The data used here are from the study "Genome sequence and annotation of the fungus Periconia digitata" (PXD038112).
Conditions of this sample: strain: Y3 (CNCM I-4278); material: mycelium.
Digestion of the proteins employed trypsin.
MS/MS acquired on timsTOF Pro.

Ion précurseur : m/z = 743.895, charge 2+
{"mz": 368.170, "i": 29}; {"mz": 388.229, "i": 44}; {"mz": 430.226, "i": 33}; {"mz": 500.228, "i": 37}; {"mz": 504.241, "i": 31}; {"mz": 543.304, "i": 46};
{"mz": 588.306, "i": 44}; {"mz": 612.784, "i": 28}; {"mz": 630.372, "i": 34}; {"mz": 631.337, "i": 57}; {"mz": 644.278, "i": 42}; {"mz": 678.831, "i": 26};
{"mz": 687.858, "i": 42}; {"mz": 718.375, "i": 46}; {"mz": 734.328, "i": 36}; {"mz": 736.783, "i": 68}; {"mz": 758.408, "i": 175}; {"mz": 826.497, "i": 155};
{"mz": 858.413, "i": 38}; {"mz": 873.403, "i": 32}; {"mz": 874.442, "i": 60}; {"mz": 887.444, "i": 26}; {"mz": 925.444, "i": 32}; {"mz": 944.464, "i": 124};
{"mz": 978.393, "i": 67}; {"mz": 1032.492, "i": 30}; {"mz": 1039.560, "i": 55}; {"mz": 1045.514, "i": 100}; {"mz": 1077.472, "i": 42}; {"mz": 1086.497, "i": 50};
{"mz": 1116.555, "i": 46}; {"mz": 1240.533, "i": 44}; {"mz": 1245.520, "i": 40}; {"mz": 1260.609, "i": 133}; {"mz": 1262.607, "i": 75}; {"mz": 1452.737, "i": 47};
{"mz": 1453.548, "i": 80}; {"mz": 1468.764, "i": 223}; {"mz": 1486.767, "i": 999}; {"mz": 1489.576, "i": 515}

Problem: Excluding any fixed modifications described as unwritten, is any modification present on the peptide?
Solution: No, nothing to report.

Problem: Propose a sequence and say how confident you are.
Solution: LISGATGEGLAENVR
Assignment confidence: very high

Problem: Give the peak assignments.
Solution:
388.23,y3
588.31,y5
758.41,y7
887.44,y8
944.46,y9
1045.51,y10
1116.56,y11
1260.61,y13
543.30,b6
678.83,y14-NH3++
1486.77,precursor